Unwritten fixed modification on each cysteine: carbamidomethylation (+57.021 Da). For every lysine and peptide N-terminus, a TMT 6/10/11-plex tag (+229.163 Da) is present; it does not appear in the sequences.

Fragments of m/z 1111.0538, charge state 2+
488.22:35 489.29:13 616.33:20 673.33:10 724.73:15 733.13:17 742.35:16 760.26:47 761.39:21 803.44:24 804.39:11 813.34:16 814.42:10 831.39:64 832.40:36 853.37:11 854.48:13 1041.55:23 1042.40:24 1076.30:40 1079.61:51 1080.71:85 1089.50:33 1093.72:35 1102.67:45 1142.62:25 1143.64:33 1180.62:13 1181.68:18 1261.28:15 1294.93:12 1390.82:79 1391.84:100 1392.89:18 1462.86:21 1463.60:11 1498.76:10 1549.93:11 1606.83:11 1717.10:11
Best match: EEQGSAPLTPEEFATMVR (firm, 99%)
Calculated mass: 2220.0935 Da
Precursor error: -0.2 ppm
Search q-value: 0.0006
From protein: Phosphoinositide phospholipase C (PAPYR_2816, A0ABQ8UP53)
Location: 252-269
Precursor neutral mass: 2220.093 Da
Order taken from the database: E1-E2, P7-L8, P10-E11, E12-R18
Labelled peaks:
853.37 → y7
1079.61 → y9
1180.62 → y10
1390.82 → y12
488.22 → b2
616.33 → b3
673.33 → b4
760.26 → b5
831.39 → b6
1041.55 → b8
1142.62 → b9
742.35 → b5-H2O
813.34 → b6-H2O
803.44 → a6 or y15++
761.39 → b5 isotope
832.40 → b6 isotope

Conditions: Derived from Paratrimastix pyriformis. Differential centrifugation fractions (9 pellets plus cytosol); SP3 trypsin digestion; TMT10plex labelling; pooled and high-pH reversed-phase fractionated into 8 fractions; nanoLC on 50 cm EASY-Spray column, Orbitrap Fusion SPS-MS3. The protease used was trypsin. Spectra were recorded on Orbitrap Fusion using CID fragmentation. Fragments were measured at unit resolution, so match them within 0.5 m/z.